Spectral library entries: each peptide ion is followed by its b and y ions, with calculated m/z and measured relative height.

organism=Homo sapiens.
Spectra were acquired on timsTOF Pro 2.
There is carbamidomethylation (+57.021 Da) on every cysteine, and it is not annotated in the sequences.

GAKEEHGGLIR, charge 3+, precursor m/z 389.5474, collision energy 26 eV
515.330/100 (y5)
458.309/45 (y4)
326.698/43 (y6²⁺)
383.678/37 (b8²⁺)
910.474/37 (y8)
386.203/30 (b4)
401.287/28 (y3)
766.348/25 (b8)
355.167/22 (b7²⁺)
652.389/17 (y6)
781.432/12 (y7)
515.246/9 (b5)
519.788/5 (y9²⁺)

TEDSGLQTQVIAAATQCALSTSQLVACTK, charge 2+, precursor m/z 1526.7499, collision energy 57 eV
960.427/100 (b9)
479.228/92 (y4)
1566.761/74 (y14)
1385.691/66 (b14)
731.321/65 (b7)
1172.579/65 (b11)
1243.616/50 (b12)
906.471/37 (y8)
1314.654/35 (b13)
603.262/32 (b6)
1278.672/32 (y12)
1059.495/18 (b10)
408.191/16 (y3)
1438.703/16 (y13)
1614.797/16 (b16)

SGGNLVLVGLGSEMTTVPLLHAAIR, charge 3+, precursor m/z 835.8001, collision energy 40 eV
890.557/100 (y8)
429.209/58 (b5)
989.561/52 (y19²⁺)
1095.638/50 (y21²⁺)
967.557/46 (b11)
769.922/45 (y14²⁺)
528.278/44 (b6)
680.420/44 (y6)
596.364/39 (y11²⁺)
445.782/38 (y8²⁺)
1039.096/33 (y20²⁺)
316.125/32 (b4)
288.203/32 (y2)
989.625/31 (y9)
726.406/30 (y13²⁺)
933.019/30 (y18²⁺)
567.336/29 (y5)
641.362/29 (b7)
798.432/28 (y15²⁺)
740.430/27 (b8)
797.452/24 (b9)
495.316/19 (y9²⁺)
1191.721/19 (y11)
883.485/17 (y17²⁺)
1322.761/17 (y12)
910.536/17 (b10)
793.504/16 (y7)
430.277/13 (y4)
1090.673/13 (y10)
1451.804/13 (y13)

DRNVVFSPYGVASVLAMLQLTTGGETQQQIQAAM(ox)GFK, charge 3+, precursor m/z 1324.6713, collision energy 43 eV
569.275/100 (y5)
1495.721/100 (y13)
1081.077/89 (b20²⁺)
1602.822/87 (b30²⁺)
903.964/82 (b17²⁺)
818.416/76 (b7)
351.203/65 (y3)
1366.678/64 (y12)
1609.764/64 (y15)
584.315/49 (b5)
1234.621/47 (b11)
1239.146/42 (b24²⁺)
1334.178/40 (y25²⁺)
1418.221/40 (b27²⁺)
1305.659/20 (b12)
640.312/18 (y6)
768.371/18 (y7)
1354.192/18 (b26²⁺)